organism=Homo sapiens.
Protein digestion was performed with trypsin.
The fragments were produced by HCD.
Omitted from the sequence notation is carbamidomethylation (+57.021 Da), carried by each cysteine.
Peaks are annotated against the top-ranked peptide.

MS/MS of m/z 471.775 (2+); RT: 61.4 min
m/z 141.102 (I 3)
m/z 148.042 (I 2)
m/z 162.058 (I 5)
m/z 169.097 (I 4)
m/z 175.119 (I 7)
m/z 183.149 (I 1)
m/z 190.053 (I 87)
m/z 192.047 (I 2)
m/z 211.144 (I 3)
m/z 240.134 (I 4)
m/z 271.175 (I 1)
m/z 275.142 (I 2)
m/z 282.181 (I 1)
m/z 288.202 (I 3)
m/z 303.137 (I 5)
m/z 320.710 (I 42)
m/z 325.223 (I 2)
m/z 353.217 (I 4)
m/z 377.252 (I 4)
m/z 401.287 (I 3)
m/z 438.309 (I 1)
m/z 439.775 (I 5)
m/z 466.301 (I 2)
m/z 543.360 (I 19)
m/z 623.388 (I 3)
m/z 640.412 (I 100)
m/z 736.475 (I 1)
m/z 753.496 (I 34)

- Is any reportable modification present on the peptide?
  Yes, the peptide carries acetylation on the N-terminus and oxidation on M1.

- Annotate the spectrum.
  175.119: y1, 288.202: y2, 401.287: y3, 543.360: y5, 640.412: y6, 320.710: y6 2+, 753.496: y7, 377.252: y7 2+, 190.053: b1, 303.137: b2, 271.175: y2-NH3, 623.388: y6-NH3, 736.475: y7-NH3, 162.058: a1, 275.142: a2, 439.775: prec-CH4SO 2+, 141.102: int PA-CO, 169.097: int PA, 183.149: int LP-CO, 211.144: int LP, 240.134: int PAA, 282.181: int LPA, 353.217: int LPAA, 466.301: int PAALL

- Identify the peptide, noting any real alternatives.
  [+42.0106]-M[+15.9949]LPAALLR (prob. 99%)

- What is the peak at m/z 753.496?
  The ion y7 gives the peak at m/z 753.496; it corresponds to the last 7 residues (LPAALLR), charge 1+.